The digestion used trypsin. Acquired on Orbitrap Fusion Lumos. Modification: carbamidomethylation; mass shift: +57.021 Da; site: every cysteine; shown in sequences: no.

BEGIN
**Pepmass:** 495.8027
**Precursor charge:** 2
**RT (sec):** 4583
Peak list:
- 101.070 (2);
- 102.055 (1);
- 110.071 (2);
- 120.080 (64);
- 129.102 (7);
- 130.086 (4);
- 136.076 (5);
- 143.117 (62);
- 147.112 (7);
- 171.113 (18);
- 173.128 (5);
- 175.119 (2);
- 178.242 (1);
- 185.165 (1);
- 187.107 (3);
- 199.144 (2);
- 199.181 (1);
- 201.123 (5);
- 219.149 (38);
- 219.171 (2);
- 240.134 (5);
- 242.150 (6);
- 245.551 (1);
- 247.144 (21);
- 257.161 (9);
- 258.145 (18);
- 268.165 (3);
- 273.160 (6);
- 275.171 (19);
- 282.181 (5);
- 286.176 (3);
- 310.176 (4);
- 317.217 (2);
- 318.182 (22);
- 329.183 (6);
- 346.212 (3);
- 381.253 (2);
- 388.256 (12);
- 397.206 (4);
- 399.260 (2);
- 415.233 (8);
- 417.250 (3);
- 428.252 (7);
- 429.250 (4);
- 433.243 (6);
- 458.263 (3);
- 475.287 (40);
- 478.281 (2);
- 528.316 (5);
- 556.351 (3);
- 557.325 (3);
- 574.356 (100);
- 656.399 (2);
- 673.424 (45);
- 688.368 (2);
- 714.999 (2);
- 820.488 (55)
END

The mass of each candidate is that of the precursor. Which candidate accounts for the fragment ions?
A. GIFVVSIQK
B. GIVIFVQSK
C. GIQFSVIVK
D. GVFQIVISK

Answer: A
Matched fragment ions of the b and y series: 10 for A, 3 for B, 3 for C and 1 for D.

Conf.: 0.99
Fragment ions:
101.070 Q immonium
120.080 F immonium
129.102 y1-18
130.086 y1-17
143.117 a2
147.112 y1
171.113 b2
173.128 internal SI-28
187.107 internal VS
199.144 internal VV
201.123 internal SI
219.149 internal FV-28
242.150 internal IQ
247.144 internal FV
257.161 y2-18
258.145 y2-17
268.165 internal VVS-18
275.171 y2
286.176 internal VVS
318.182 b3
329.183 internal SIQ
346.212 internal FVV
388.256 y3
399.260 internal VVSI
417.250 b4
428.252 internal VSIQ
433.243 internal FVVS
458.263 y4-17
475.287 y4
557.325 y5-17
574.356 y5
656.399 y6-17
673.424 y6
820.488 y7